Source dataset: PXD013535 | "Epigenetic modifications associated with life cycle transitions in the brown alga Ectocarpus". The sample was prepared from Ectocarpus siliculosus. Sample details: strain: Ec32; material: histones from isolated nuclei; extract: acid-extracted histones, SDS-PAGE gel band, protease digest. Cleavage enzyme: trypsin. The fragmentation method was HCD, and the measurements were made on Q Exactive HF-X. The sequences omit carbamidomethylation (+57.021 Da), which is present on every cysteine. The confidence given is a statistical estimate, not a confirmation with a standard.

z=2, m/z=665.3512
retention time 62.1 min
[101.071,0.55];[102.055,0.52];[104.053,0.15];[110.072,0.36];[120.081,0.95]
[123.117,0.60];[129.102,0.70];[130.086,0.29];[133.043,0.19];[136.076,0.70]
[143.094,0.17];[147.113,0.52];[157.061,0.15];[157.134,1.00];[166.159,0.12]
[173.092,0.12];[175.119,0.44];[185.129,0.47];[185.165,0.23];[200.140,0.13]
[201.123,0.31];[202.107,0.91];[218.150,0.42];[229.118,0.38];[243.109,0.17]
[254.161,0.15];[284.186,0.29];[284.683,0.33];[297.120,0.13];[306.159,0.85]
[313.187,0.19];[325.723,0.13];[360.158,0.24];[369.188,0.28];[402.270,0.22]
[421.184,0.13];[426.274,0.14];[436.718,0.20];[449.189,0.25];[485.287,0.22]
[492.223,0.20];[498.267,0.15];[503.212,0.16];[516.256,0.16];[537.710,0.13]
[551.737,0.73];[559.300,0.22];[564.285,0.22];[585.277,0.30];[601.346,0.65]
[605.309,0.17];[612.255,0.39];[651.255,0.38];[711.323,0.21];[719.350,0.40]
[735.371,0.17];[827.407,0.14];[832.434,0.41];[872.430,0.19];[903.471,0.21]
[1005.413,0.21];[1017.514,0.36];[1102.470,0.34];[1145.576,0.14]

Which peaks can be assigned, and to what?
175.119 is y1 +R, 306.159 is y2 +M, 421.184 is y3 +D, 492.223 is y4 +A, 605.309 is y5 +L, 719.350 is y6 +N, 832.434 is y7 +L, 903.471 is y8 +A, 1017.514 is y9 +N, 1145.576 is y10 +Q, 185.129 is b2 +AI, 313.187 is b3 +Q, 498.267 is b5 +NA, 564.285 is y10-H2O^2, 157.134 is a2, 101.071 is Q immonium, 104.053 is M immonium

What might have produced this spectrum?
AIQNALNLADMR
Probability correct: 0.99

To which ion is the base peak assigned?
What appears at m/z 157.134 is a2, namely the first 2 residues (AI), charge 1+, minus CO.

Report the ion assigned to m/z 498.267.
The ion b5 accounts for m/z 498.267: the first 5 residues (AIQNA), charge 1+.

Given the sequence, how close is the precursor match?
Using the theoretical m/z of 665.3508, one obtains an error of +0.6 ppm.

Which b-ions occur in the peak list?
b2, b3 and b5.